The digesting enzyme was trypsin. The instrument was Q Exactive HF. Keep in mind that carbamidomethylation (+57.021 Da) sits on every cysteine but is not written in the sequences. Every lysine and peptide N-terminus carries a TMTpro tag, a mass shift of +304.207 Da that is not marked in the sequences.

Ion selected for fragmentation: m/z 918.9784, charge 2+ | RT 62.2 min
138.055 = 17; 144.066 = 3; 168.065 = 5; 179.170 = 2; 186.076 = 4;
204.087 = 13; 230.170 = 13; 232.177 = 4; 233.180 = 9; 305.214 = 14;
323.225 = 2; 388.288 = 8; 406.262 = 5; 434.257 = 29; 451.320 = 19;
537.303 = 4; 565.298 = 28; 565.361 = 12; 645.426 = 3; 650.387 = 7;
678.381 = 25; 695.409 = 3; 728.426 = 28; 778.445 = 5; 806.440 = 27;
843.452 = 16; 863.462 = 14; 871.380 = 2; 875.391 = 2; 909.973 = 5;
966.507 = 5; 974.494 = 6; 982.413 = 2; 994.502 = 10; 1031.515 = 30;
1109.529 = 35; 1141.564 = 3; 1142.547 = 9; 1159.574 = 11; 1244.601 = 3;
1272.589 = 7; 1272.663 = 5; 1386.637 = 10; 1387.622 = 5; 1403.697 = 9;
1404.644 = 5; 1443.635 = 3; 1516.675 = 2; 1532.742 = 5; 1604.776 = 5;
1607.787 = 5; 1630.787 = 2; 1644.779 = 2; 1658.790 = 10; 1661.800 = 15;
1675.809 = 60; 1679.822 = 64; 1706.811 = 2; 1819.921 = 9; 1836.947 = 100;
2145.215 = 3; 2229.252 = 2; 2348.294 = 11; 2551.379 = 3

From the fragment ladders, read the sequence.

Precursor neutral mass is 1835.942 Da (m/z 918.9784, charge state 2+).

Reading the y ions from the C-terminus, with water plus a proton (19.018) as the start:
y1 451.320: +432.302 = K(+304.21)
y2 565.361: +114.041 = N
y3 728.426: +163.065 = Y
y4 843.452: +115.026 = D
y5 974.494: +131.042 = M
y6 1031.515: +57.021 = G
y7 1159.574: +128.059 = Q
y8 1272.663: +113.089 = L/I
y9 1403.697: +131.034 = M
From the final y ion to the full peptide (MH+): 433.25 = E with the terminal +304.21

b ions in order from the N-terminus, measured from a proton (1.007):
b1 434.257: +433.250 = E with the terminal +304.21
b2 565.298: +131.041 = M
b3 678.381: +113.083 = L/I
b4 806.440: +128.059 = Q
b5 863.462: +57.022 = G
b6 994.502: +131.040 = M
b7 1109.529: +115.027 = D
b8 1272.589: +163.060 = Y
b9 1386.637: +114.048 = N
Final b -> MH+ less water: 432.30 = K(+304.21)

The assignment is EMLQGMDYNK, and calculation gives its mass as 1835.941 Da. The ladders do not distinguish L from I.

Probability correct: 99%
Labelled peaks: {"p": 1836.947, "b7": 1109.529, "y6": 1031.515, "b1": 434.257, "b2": 565.298, "y3": 728.426, "b4": 806.440, "b3": 678.381, "y1": 451.320, "y4": 843.452, "intact tag": 305.214, "b5": 863.462, "y2": 565.361, "y7": 1159.574, "b6": 994.502, "b9": 1386.637, "y7-17": 1142.547, "y9": 1403.697, "a3": 650.387, "b8": 1272.589, "y5": 974.494, "y8": 1272.663, "a4": 778.445, "a1": 406.262, "a6": 966.507, "p-18^2": 909.973, "a2": 537.303, "a8": 1244.601, "y7-18": 1141.564}